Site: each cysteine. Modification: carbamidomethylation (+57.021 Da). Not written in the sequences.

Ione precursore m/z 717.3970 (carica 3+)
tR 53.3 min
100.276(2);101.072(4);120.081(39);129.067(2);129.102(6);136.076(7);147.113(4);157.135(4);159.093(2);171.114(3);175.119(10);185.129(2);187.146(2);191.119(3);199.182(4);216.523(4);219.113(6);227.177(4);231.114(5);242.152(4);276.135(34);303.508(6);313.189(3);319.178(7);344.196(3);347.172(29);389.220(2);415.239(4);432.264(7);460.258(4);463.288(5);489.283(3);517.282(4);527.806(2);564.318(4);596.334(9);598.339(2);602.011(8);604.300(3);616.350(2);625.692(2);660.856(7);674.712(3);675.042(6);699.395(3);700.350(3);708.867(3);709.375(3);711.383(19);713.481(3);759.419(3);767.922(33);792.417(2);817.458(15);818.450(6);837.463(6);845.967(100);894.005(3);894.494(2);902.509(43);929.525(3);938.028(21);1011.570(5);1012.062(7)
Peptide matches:
1. GAFALGVLTEHEPDRLVAVR (secure, 99%)
Molecular formula: C96H156N28O28; Calculated mass: 2149.1644 Da; Explained intensity: 82%; Backbone bonds with an ion: 13 of 19; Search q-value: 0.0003; Precursor neutral mass: 2149.169 Da; Order not shown by the fragments: G1-A2, P13-D14, R15-V19
Fragment assignments: 101.072 = a_2; 120.081 = immonium F; 129.067 = b_2; 157.135 = int(AL-CO); 171.114 = int(LG); 175.119 = y_1; 185.129 = int(AL); 191.119 = int(AF-CO); 219.113 = int(AF); 242.152 = int(ALG); 276.135 = b_3; 319.178 = a_4; 347.172 = b_4; 389.220 = int(FALG); 432.264 = a_5; 460.258 = b_5; 463.288 = y_8²⁺; 489.283 = a_6; 517.282 = b_6; 527.806 = y_9²⁺; 596.334 = y_10²⁺; 598.339 = b_7-H2O; 616.350 = b_7; 625.692 = y_17³⁺; 660.856 = y_11²⁺; 674.712 = y_18³⁺; 675.042 = y_18³⁺ isotope; 711.383 = y_12²⁺; 713.481 = y_6; 759.419 = y_13-NH3²⁺; 767.922 = y_13²⁺; 817.458 = y_14²⁺; 837.463 = y_15-NH3²⁺; 845.967 = y_15²⁺; 894.005 = y_16-NH3²⁺; 902.509 = y_16²⁺; 929.525 = y_17-NH3²⁺; 938.028 = y_17²⁺; 1011.570 = y_18²⁺

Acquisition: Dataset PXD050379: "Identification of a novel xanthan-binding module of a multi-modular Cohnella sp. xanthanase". The sample under study is from Cohnella sp. Recorded for this sample: strain: 56 VKM B-36720; genome: JAZDQE000000000; material: culture supernatant (secretome); extract: in-gel tryptic digest. Peptides were produced with trypsin as the protease. MS2 spectra: HCD, acquired on Q Exactive HF.